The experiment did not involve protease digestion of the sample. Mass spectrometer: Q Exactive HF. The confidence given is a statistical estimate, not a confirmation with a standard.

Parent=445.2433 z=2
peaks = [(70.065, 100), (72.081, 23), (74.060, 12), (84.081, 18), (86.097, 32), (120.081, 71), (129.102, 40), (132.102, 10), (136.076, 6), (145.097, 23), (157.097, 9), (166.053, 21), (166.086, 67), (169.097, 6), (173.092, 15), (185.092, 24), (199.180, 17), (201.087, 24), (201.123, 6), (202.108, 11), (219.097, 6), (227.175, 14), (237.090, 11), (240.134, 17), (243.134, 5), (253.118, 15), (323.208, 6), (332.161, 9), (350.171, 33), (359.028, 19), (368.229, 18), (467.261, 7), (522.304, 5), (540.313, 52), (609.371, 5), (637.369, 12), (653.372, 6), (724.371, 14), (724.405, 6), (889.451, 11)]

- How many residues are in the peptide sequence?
  Peptide length = 9 residues.

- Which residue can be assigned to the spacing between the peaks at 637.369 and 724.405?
  The difference is 87.036, which corresponds to serine (S), residue mass 87.032.

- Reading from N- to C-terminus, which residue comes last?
  F (phenylalanine).

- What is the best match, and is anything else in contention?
  TAKPAAPSF
Certainty: probable, 90%

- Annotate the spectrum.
  166.09 y1; 253.12 y2; 350.17 y3; 173.09 b2; 540.31 b6; 637.37 b7; 724.41 b8; 332.16 y3-18; 522.30 b6-18; 74.06 a1; 145.10 a2; 609.37 a7; 157.10 int. PS-28; 169.10 int. PA; 185.09 int. PS; 240.13 int. PAA; 368.23 int. AKPA; 70.07 imm P; 84.08 imm K-17; 120.08 imm F

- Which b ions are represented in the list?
  b2, b6, b7 and b8.

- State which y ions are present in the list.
  y1, y2 and y3.

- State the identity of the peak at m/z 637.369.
  m/z 637.369 represents b7, namely the first 7 residues (TAKPAAP), charge 1+.